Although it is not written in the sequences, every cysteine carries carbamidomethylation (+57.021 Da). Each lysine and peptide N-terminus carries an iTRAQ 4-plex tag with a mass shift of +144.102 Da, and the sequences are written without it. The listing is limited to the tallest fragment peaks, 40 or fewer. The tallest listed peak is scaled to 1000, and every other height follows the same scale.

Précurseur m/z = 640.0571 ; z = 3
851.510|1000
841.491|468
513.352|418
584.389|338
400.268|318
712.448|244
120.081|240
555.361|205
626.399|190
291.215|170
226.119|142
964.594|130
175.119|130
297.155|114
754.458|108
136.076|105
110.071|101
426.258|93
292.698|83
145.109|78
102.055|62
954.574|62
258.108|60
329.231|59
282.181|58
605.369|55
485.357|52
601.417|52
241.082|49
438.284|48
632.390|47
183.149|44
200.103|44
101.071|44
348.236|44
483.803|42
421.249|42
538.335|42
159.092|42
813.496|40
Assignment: ALALAQEILPQAPIAVR
Est. probability: 99%
Chemical formula: C85[13C]3H152N23[15N]O23
Theoretical neutral mass: 1917.1533 Da
Error: -2.0 ppm
Matched intensity: 79%
Bond coverage: 12 of 16
Source protein: Enoyl-CoA hydratase domain-containing protein 2, mitochondrial (Echdc2, Q3TLP5)
Protein positions: 228-244
Fragment matches:
851.510|1000 = y8
841.491|468 = b7
513.352|418 = b4
584.389|338 = b5
400.268|318 = b3
712.448|244 = b6
120.081|240 = ?
555.361|205 = y5
626.399|190 = y6
291.215|170 = ?
226.119|142 = int PQ
964.594|130 = y9
175.119|130 = y1
297.155|114 = int PQA
754.458|108 = y7
136.076|105 = ?
110.071|101 = ?
426.258|93 = y8 2+
292.698|83 = ?
145.109|78 = intact tag
102.055|62 = E immonium
954.574|62 = b8
258.108|60 = int QE
329.231|59 = b2
282.181|58 = int API
605.369|55 = ?
485.357|52 = a4
601.417|52 = ?
241.082|49 = ?
438.284|48 = ?
632.390|47 = ?
183.149|44 = ?
200.103|44 = int AQ
101.071|44 = Q immonium
348.236|44 = ?
483.803|42 = ?
421.249|42 = ?
538.335|42 = y5-NH3
159.092|42 = ?
813.496|40 = a7

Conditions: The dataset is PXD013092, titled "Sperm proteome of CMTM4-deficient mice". Taxon: Mus musculus. Sample details: material: sperm; itraq mix: Cmtm4 knockout and wild type. The digestion used trypsin. The instrument used was Q Exactive.